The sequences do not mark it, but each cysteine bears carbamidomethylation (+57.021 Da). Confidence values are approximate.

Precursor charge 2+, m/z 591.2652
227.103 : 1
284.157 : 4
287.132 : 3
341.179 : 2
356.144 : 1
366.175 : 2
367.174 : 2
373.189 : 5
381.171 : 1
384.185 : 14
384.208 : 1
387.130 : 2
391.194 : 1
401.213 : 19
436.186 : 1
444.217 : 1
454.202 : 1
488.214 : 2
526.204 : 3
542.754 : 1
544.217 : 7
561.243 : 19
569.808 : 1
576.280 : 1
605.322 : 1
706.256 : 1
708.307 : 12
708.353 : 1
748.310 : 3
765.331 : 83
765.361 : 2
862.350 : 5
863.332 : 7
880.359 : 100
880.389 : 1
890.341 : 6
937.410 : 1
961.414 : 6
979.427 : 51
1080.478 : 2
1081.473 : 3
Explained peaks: y3 +PER at 401.213 | y4 +C at 561.243 | y5 +F at 708.307 | y6 +G at 765.331 | y7 +D at 880.359 | y8 +V at 979.427 | y9 +T at 1080.478 | y2-NH3 at 287.132 | y3-NH3 at 384.185 | y4-NH3 at 544.217 | y6-NH3 at 748.310 | y7-H2O at 862.350 | y7-NH3 at 863.332 | y8-H2O at 961.414 | b3-H2O at 284.157 | internal PE at 227.103 | internal CPE at 387.130 | y9 isotope at 1081.473
Sequence: TTVDGFCPER - 0.99
Modified residues: only the fixed ones
Formula: C49H76N14O18S
Theoretical neutral mass: 1180.5183 Da
Precursor error: -2.1 ppm
Explained intensity: 89%
Bond coverage: 7 of 9
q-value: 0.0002
Order taken from the database: P8-R10

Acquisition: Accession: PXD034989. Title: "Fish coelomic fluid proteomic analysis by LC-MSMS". The protease used was trypsin. Instrument | timsTOF Pro.